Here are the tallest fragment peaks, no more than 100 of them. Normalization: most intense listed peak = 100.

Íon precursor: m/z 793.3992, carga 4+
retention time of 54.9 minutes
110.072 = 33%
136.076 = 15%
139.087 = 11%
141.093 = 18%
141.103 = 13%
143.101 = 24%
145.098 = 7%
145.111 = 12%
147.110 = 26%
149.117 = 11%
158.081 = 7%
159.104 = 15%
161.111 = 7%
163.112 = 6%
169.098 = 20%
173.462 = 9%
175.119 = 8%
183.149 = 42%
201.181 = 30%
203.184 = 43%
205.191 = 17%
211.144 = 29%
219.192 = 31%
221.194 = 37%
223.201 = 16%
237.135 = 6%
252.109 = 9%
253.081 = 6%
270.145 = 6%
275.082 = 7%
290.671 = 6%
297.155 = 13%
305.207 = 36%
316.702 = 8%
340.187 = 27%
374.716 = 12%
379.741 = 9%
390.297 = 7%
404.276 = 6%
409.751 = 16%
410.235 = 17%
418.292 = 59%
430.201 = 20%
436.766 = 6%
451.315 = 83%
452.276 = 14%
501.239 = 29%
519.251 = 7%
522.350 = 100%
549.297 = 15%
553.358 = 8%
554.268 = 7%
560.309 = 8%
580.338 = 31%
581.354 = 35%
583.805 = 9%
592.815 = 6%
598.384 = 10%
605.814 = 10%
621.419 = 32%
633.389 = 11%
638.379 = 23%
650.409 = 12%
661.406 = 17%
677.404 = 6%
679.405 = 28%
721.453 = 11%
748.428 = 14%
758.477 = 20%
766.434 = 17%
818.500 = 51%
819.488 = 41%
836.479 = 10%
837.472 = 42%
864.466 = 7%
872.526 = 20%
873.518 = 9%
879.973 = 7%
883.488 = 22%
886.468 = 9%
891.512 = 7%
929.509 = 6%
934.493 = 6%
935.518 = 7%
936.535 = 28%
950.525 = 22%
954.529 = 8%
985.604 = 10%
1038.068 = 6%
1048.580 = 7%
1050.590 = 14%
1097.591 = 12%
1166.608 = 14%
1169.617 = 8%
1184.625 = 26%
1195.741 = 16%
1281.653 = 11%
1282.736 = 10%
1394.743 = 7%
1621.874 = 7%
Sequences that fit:
1) [iTRAQ8plex]-FQVSAVNC[Carbamidomethyl]AGQGEPIEMTEPAQAK[iTRAQ8plex] (prob. 0.99)
Molecular formula: C122[13C]14H220N36[15N]2O44S2; Mass error: -10.1 ppm; Explained intensity: 31%; Backbone bonds with an ion: 14 of 23; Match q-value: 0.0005; Measured neutral mass: 3169.568 Da; Order not shown by the fragments: C8-A9, G10-M17, T18-E19
Fragment annotation:
| m/z | ion |
|---|---|
| 451.32 | y1+ |
| 522.35 | y2+ |
| 650.41 | y3+ |
| 721.45 | y4+ |
| 818.50 | y5+ |
| 409.75 | y5++ |
| 1048.58 | y7+ |
| 452.28 | b1+ |
| 580.34 | b2+ |
| 679.41 | b3+ |
| 766.43 | b4+ |
| 837.47 | b5+ |
| 936.54 | b6+ |
| 1050.59 | b7+ |
| 1281.65 | b9+ |
| 633.39 | y3-NH3+ |
| 661.41 | b3-H2O+ |
| 748.43 | b4-H2O+ |
| 297.16 | int PAQ |
| 340.19 | int EPI |

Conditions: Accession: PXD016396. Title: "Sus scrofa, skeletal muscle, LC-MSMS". Sample organism: Sus scrofa domesticus. Recorded for this sample: run type: fraction series; strain: Duroc x Landrace x Large White crossbred; material: longissimus dorsi skeletal muscle; multiplexed diets: control (1.31% lysine), lysine deficiency (0.83% lysine), lysine rescue, pooled reference; fraction: 12. The peptides result from digestion with trypsin. Mass spectrometer Orbitrap Fusion, fragmentation HCD.